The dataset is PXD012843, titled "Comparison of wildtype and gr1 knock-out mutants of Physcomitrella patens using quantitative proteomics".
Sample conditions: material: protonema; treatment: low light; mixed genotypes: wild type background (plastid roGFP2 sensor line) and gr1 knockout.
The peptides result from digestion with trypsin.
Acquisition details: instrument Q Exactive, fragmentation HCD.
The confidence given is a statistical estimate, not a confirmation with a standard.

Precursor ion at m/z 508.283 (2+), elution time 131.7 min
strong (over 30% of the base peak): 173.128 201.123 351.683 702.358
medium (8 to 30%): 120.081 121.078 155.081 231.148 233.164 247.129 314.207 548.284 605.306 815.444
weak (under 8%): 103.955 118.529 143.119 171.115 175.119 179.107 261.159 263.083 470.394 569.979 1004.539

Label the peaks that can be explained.
y(1) (175.119) | y(4) (548.284) | y(5) (605.306) | y(6) (702.358) | y(6)^2 (351.683) | y(7) (815.444) | b(2) (201.123) | b(3) (314.207) | a(2) (173.128) | int PG (155.081) | Imm-F (120.081)

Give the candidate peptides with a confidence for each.
SILPGPFER
P(correct): 99%